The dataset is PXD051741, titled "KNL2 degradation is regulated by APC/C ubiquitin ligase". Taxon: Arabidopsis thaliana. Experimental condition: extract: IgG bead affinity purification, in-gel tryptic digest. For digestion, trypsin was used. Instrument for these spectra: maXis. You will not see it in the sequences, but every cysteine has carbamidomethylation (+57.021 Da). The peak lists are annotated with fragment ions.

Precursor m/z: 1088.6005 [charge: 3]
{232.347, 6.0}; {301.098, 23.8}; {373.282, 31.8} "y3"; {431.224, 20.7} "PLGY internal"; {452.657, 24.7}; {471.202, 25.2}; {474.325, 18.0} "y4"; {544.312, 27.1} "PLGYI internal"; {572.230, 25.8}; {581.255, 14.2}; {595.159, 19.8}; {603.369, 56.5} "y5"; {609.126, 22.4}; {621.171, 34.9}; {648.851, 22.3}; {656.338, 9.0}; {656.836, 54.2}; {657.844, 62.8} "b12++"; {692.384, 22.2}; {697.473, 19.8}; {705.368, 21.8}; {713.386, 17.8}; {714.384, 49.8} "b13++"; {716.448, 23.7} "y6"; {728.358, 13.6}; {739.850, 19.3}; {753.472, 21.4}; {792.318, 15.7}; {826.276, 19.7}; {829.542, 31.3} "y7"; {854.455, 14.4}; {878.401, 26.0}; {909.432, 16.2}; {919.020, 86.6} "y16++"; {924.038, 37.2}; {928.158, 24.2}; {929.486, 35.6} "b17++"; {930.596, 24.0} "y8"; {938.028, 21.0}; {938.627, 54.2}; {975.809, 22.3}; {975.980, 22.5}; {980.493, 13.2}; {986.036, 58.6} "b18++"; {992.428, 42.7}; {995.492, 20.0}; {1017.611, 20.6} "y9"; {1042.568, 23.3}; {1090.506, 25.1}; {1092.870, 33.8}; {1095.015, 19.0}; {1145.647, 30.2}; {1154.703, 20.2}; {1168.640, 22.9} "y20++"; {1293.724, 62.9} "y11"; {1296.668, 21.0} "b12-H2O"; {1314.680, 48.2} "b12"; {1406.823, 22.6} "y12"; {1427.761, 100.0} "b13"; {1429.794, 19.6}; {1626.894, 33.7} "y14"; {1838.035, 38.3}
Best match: ATLSALHAYLSWIPLGYIFESTLLETLLK 90%
Molecular formula: C157H243N33O42
Calculated mass: 3262.7893 Da
Matched intensity: 47%
Cleavages seen: 13 of 28
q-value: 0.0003
Source protein: Protein EXPORTIN 1A (XPO1, Q9SMV6)
Residues: 215-243
Neutral mass: 3262.780 Da
Stretches of unproven order: A1-Y9, L10-W12, P14-L15, G16-Y17, F19-E20, L27-K29